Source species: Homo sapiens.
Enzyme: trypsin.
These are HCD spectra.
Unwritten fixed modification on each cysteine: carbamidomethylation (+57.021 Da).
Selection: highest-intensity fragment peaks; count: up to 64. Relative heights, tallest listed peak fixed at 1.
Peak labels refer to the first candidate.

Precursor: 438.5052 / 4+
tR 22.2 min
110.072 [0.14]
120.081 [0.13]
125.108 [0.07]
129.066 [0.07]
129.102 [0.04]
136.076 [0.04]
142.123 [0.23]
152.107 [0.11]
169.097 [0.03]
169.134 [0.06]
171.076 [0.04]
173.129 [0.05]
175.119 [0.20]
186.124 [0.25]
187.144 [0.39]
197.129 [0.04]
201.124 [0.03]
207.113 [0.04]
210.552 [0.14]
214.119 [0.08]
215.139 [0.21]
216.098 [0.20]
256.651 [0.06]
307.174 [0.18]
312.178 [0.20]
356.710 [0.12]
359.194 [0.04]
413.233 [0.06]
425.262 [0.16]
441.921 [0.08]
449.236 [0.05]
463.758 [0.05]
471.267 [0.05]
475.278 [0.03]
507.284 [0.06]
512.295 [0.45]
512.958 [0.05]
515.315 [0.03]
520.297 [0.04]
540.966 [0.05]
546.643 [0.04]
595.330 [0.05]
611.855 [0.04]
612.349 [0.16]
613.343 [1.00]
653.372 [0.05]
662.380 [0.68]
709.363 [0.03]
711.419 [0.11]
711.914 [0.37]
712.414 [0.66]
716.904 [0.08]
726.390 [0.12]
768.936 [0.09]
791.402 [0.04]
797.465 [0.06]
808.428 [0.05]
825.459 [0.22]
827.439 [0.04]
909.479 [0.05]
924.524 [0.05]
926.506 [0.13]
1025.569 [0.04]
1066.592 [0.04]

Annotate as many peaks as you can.
175.12: y1
312.18: y2
425.26: y3
512.30: y4
256.65: y4^2
613.34: y5
307.17: y5^2
712.41: y6
356.71: y6^2
611.86: y11^2
662.38: y12^2
441.92: y12^3
711.91: y13^2
768.94: y14^2
512.96: y14^3
546.64: y15^3
215.14: b2
520.30: b10^2
595.33: y5-18
653.37: y12-18^2
197.13: b2-18
187.14: a2
173.13: int(VT-28)
186.12: int(NV-28)
201.12: int(VT)
214.12: int(NV)
216.10: int(TN)
471.27: int(NVTR)
110.07: Imm-H

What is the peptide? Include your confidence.
LTNVTRPTGVVTSLHR (99%)

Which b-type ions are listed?
b2 and b10.

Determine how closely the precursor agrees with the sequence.
The calculated m/z equals 438.5035; accordingly, the error equals +3.8 ppm.

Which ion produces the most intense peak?
m/z 613.343, ion y5, the last 5 residues (TSLHR), charge 1+.